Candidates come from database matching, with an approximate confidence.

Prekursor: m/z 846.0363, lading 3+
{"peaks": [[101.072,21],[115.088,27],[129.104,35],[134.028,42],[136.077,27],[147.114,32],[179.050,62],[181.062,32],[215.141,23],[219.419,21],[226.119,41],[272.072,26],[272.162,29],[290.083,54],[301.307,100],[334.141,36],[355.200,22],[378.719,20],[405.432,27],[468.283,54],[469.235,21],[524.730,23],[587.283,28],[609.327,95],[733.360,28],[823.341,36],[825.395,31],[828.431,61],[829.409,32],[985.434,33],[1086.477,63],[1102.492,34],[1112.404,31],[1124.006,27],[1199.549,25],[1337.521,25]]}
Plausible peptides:
1. C(cam)Q(deam)PSGHWEEPQITC(cam)TDPTTYK - 90%
Modified residues: carbamidomethylation on C1, deamidation on Q2 and carbamidomethylation on C14 | Theoretical neutral mass: 2535.0682 Da | Intensity explained: 40% | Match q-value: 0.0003 | From protein: Aggrecan core protein (ACAN, P16112) | Precursor neutral mass: 2535.087 Da
Fragment matches:
- y5, 609.33
- y9, 1086.48
- b2, 290.08
- y1-H2O, 129.10
- y8, 985.43
- y1, 147.11
- y7, 825.40
- b9, 1112.40
- y19++, 1124.01
- Y immonium, 136.08
- b2-H2O, 272.07
- y10, 1199.55
- b11, 1337.52
- Q immonium, 101.07

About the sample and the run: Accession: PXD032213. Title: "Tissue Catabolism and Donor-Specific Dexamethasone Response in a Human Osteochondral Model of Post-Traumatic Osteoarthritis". Sample species: Homo sapiens. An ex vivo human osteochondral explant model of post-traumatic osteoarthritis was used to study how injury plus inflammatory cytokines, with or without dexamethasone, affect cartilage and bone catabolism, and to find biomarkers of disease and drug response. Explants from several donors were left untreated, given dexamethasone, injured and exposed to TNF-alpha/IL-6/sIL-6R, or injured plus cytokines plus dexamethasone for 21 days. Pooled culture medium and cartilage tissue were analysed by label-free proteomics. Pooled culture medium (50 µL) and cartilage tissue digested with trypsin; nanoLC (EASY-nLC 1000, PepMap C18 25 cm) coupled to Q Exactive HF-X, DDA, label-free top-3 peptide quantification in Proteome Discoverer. Experimental condition: material: explant culture medium; clinical group: normal (Collins grade 0-1); treatment: mechanical injury + TNF-alpha/IL-6/sIL-6R; dose: 60% strain impact; 25 ng/mL TNF-alpha + 50 ng/mL IL-6 + 250 ng/mL sIL-6R; time: pooled medium days 3-21; medium: low-glucose phenol red-free DMEM. The protease here was trypsin. For these measurements the instrument was Q Exactive HF-X and fragmentation was done by HCD.